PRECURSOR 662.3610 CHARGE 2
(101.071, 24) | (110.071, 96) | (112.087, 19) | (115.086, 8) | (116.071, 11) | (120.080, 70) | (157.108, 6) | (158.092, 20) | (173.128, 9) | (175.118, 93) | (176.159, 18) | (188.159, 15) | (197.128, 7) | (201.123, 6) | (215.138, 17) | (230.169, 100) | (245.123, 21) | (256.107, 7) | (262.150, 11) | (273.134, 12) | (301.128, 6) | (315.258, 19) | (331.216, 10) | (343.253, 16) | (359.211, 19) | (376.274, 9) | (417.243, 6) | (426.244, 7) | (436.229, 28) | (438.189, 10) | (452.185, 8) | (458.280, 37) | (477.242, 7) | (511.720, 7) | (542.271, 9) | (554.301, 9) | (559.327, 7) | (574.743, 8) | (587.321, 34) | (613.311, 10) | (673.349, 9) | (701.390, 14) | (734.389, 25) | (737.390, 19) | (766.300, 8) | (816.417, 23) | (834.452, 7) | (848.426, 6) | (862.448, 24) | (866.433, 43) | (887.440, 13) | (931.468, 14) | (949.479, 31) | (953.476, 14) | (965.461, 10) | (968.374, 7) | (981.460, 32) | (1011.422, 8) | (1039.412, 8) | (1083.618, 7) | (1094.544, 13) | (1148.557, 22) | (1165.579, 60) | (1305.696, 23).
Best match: [+229.1629]-IDEFQSLSR
Reliability: high, 99%
Chemical formula: C55[13C]4H95N14[15N]O19
Error: +3.1 ppm
Bonds covered: 8 of 8
From protein: Dynein axonemal heavy chain 7 (NEMVEDRAFT_v1g246369, A7SNG1)
Location: 575-583
Taxon: Nematostella vectensis
Precursor neutral mass: 1322.707 Da
Annotated peaks: 175.118: y1+; 262.150: y2+; 737.390: y6+; 866.433: y7+; 981.460: y8+; 343.253: b1+; 458.280: b2+; 587.321: b3+; 734.389: b4+; 862.448: b5+; 949.479: b6+; 157.108: y1-H2O+; 158.092: y1-NH3+; 245.123: y2-NH3+; 848.426: y7-H2O+; 931.468: b6-H2O+; 315.258: a1+; 559.327: a3+; 834.452: a5+; 173.128: internal SL-CO; 201.123: internal SL; 101.071: immonium Q; 112.087: immonium R-NH3; 120.080: immonium F; 230.169: cleaved tag

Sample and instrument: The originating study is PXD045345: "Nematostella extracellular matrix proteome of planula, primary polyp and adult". Derived from Nematostella vectensis. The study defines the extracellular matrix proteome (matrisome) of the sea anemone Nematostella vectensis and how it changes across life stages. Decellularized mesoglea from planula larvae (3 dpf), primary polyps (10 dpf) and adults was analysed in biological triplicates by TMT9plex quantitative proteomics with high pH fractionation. Experimental condition: material: decellularized mesoglea (extracellular matrix). Proteolysis was carried out with trypsin. What were the spectra measured on? Q Exactive.